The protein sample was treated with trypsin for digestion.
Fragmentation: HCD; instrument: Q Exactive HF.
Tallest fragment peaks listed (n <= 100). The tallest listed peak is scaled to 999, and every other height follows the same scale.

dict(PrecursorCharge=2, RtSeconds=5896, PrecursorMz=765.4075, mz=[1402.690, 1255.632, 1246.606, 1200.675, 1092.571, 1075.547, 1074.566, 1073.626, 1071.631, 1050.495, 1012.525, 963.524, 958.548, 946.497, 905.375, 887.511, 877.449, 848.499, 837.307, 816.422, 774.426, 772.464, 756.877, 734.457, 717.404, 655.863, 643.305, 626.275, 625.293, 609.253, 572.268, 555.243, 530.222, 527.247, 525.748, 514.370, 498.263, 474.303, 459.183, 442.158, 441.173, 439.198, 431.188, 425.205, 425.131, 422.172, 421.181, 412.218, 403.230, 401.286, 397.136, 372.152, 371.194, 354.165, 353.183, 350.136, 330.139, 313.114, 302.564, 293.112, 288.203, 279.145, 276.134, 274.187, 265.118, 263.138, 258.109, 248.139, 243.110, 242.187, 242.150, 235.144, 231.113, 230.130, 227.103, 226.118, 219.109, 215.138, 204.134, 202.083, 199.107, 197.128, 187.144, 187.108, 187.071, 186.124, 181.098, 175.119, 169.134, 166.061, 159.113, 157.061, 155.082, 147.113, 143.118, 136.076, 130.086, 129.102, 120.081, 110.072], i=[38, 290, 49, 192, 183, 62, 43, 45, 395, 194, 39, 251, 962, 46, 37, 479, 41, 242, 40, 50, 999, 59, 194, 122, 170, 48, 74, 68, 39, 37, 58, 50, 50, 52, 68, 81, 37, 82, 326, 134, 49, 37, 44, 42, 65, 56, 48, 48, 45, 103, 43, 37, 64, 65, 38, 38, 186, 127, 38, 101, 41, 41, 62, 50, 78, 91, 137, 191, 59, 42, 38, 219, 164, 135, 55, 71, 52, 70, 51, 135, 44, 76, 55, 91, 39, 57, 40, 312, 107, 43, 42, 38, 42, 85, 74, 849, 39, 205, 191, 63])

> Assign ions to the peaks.
175.119 [y1 +R], 274.187 [y2 +V], 474.303 [y4 +TV], 717.404 [y6 +GW], 774.426 [y7 +G], 887.511 [y8 +I], 958.548 [y9 +A], 1071.631 [y10 +I], 1200.675 [y11 +E], 202.083 [b2 +SN], 330.139 [b3 +Q], 459.183 [b4 +E], 572.268 [b5 +I], 643.305 [b6 +A], 655.863 [y12-H2O 2+], 313.114 [b3-NH3], 441.173 [b4-H2O], 442.158 [b4-NH3], 555.243 [b5-NH3], 625.293 [b6-H2O], 626.275 [b6-NH3], 431.188 [a4], 242.150 [AIG internal], 243.110 [NQ internal], 258.109 [QE internal], 353.183 [QEI-H2O internal], 371.194 [QEI internal], 372.152 [NQE internal]

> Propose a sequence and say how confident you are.
SNQEIAIGGWTVVR
Certainty: 99%

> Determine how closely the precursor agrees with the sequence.
The error is +0.4 ppm, given a calculated m/z of 765.4072.

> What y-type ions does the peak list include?
y1, y2, y4, y6, y7, y8, y9, y10 and y11.

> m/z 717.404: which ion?
The peak at m/z 717.404 is the ion y6, which here means the last 6 residues (GWTVVR), charge 1+.